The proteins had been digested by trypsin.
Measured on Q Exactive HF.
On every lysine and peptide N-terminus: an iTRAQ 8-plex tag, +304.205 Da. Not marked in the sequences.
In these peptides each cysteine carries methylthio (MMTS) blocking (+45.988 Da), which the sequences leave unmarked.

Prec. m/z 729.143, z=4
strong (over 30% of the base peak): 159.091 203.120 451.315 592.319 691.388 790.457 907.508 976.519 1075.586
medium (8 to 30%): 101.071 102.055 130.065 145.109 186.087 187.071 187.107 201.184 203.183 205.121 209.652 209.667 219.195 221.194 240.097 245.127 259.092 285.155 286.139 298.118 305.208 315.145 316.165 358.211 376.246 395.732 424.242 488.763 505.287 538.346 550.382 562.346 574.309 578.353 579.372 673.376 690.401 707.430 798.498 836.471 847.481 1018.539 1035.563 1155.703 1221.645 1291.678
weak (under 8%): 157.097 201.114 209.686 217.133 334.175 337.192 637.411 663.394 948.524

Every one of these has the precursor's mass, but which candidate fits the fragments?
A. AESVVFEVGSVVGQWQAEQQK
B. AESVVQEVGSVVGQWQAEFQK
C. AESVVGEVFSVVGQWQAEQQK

C, namely AESVVGEVFSVVGQWQAEQQK. The matched b and y ions number 12 for A, 7 for B and 15 for C.

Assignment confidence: almost certain
Peak labels: 451.315 (y1), 579.372 (y2), 707.430 (y3), 836.471 (y4), 907.508 (y5), 1035.563 (y6), 1221.645 (y7), 376.246 (b1), 505.287 (b2), 592.319 (b3), 691.388 (b4), 790.457 (b5), 847.481 (b6), 976.519 (b7), 1075.586 (b8), 562.346 (y2-NH3), 690.401 (y3-NH3), 1018.539 (y6-NH3), 574.309 (b3-H2O), 673.376 (b4-H2O), 1291.678 (b10-H2O), 663.394 (a4), 948.524 (a7), 157.097 (internal VG), 186.087 (internal GQ), 187.071 (internal GE), 187.107 (internal SV), 285.155 (internal VGQ), 286.139 (internal VGE), 315.145 (internal QW), 316.165 (internal VFS-H2O), 334.175 (internal VFS), 101.071 (Q immonium), 102.055 (E immonium), 159.091 (W immonium), 305.208 (whole tag)